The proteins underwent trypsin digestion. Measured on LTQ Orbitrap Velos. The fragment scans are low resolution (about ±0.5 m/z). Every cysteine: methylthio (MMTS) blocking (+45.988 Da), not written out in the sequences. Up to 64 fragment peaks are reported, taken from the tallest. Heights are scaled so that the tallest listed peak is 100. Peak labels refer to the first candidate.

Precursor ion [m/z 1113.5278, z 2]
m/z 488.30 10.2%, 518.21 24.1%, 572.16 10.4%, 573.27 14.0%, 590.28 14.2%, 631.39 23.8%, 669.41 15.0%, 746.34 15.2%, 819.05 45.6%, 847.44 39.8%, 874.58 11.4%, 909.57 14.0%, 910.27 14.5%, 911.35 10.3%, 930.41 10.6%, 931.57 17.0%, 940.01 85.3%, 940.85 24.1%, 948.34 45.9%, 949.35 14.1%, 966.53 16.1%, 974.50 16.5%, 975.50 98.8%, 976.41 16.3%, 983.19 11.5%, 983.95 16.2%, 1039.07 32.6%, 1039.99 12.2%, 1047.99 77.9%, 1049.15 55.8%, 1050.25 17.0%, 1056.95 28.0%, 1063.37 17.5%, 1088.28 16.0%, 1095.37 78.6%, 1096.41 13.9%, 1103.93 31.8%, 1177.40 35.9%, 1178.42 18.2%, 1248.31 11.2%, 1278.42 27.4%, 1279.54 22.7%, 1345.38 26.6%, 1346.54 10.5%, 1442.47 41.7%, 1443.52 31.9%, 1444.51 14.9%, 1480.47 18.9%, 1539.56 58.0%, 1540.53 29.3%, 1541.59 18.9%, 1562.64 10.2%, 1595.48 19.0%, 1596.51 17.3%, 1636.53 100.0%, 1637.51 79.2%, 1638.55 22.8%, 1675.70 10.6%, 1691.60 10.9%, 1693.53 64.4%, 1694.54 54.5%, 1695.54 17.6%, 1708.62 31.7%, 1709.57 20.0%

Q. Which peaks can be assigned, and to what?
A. 518.21 y4, 572.16 b6-H2O, 573.27 b6-NH3, 590.28 b6, 631.39 y5, 746.34 y6, 819.05 y16++, 847.44 y17++, 940.01 y19++, 948.34 y8, 949.35 y8 iso1, 975.50 y20++, 1047.99 b21++ or y21-H2O++, 1056.95 y21++, 1063.37 y9, 1088.28 b12-H2O, 1177.40 y11, 1178.42 y11 iso1, 1248.31 y12, 1278.42 b14, 1279.54 b14 iso1, 1345.38 y13, 1346.54 y13 iso1, 1442.47 y14, 1443.52 y14 iso1, 1480.47 b16, 1539.56 y15, 1540.53 y15 iso1, 1595.48 b17, 1596.51 b17 iso1, 1636.53 y16, 1637.51 y16 iso1, 1675.70 y17-H2O, 1691.60 b18-NH3, 1693.53 y17, 1694.54 y17 iso1, 1708.62 b18, 1709.57 b18 iso1

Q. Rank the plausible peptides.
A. LYAGQGPPPPAGGDSDDLKEEL
Reliability: high, 99%

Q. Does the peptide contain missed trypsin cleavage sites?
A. 1 skipped, after K19.

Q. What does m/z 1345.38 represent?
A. m/z 1345.38 corresponds to y13, i.e. the last 13 residues (PAGGDSDDLKEEL), charge 1+.

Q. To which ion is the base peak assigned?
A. The m/z 1636.53 peak is y16, meaning the last 16 residues (PPPPAGGDSDDLKEEL), charge 1+.